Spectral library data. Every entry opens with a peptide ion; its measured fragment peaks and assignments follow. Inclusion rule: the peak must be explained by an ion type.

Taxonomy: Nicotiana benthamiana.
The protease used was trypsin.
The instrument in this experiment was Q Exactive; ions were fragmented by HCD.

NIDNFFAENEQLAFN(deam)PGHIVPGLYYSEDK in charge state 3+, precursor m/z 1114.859
200.139   76% a2; 228.134   33% b2; 230.076   14% internal DN; 262.141   7% y2; 343.161   16% b3; 377.143   10% internal DNF; 457.204   12% b4; 478.214   11% y4; 504.293   10% internal PGHIV; 576.278   7% a5;
587.245   12% b5-NH3; 604.272   26% b5; 641.275   11% y5; 787.896   14% y14 2+; 804.341   12% y6; 954.457   7% y17 2+; 1053.482   8% y9-H2O; 1071.497   100% y9; 1170.566   26% y10; 1196.581   10% y21 2+;
1261.105   11% y22 2+; 1283.649   12% y11; 1296.624   25% y23 2+; 1370.154   23% y24 2+; 1443.689   9% y25 2+; 1558.224   8% y27 2+; 1574.784   55% y14; 1689.825   11% y15; 1836.874   8% y16; 1907.930   7% y17
Confidence in the match: very high

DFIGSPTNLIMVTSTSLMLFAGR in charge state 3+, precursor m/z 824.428
175.118   16% y1; 232.140   18% y2; 235.107   90% a2; 263.102   99% b2; 303.177   29% y3; 313.150   15% internal PTN; 376.186   26% b3; 426.233   28% internal PTNL; 433.208   13% b4; 450.244   70% y4;
520.241   18% b5; 539.319   14% internal PTNLI; 563.329   63% y5; 670.356   14% internal PTNLIM; 694.369   95% y6; 807.453   53% y7; 894.484   66% y8; 927.458   14% b9-H2O; 945.467   26% b9; 995.531   50% y9;
1040.544   9% b10-H2O; 1058.545   17% b10; 1082.563   60% y10; 1183.612   100% y11; 1189.588   12% b11; 1282.682   45% y12; 1413.719   59% y13; 1526.792   24% y14
Confidence in the match: very high